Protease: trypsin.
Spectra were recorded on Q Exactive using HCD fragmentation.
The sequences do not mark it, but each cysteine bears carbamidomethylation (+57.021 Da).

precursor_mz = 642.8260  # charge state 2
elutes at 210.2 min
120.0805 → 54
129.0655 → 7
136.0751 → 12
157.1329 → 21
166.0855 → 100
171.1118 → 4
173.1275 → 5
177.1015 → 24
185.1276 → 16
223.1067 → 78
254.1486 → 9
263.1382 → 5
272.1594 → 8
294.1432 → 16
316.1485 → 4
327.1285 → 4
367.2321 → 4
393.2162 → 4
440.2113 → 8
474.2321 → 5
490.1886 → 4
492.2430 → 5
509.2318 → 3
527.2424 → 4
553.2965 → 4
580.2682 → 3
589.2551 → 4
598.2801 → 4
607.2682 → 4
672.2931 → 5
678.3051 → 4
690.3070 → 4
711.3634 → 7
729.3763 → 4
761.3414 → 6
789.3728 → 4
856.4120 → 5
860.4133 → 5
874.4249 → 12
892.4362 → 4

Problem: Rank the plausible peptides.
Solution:
#1 ALSIDAGTYVAGF (confidence 0.99)

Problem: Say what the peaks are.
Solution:
m/z 166.0855: y1
m/z 223.1067: y2
m/z 294.1432: y3
m/z 185.1276: b2
m/z 272.1594: b3
m/z 729.3763: b8
m/z 892.4362: b9
m/z 254.1486: b3-H2O
m/z 367.2321: b4-H2O
m/z 553.2965: b6-H2O
m/z 711.3634: b8-H2O
m/z 874.4249: b9-H2O
m/z 157.1329: a2
m/z 129.0655: int. AG
m/z 171.1118: int. VA
m/z 263.1382: int. YV
m/z 316.1485: int. SID
m/z 120.0805: imm(F)
m/z 136.0751: imm(Y)

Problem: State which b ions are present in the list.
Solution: b2, b3, b8 and b9.